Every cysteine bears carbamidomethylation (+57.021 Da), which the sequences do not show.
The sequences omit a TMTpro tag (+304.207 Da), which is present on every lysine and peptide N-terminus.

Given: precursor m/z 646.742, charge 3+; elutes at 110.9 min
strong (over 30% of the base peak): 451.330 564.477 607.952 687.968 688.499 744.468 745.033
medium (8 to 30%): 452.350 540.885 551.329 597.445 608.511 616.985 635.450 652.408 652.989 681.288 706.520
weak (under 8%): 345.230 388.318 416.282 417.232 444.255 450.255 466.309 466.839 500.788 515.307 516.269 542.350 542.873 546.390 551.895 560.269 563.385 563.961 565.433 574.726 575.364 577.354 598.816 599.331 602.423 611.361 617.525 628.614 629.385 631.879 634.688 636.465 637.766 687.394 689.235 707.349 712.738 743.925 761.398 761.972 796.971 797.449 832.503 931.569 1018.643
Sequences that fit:
1. SVDLIVSTLAALK, 90%
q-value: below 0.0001
Source protein: Siderophore biosynthesis non-ribosomal peptide synthetase modules, Bacillibactin synthetase component F (KY5_0742, A0A291Q1Y8)
Residues: 534-546
Species: Streptomyces formicae
Observed mass: 1937.204 Da
Fragment annotation: y4-NH3++ (345.230) | y1 (451.330) | y3 (635.450) | b5 (832.503) | b6 (931.569) | b7 (1018.643)

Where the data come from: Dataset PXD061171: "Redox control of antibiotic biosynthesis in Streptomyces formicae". Species sampled: Streptomyces formicae. The sample: material: whole-cell biomass; medium: SFM agar; time: 5 days growth. Digestion protease: trypsin. Tandem mass spectra were obtained on Orbitrap Eclipse by means of CID fragmentation.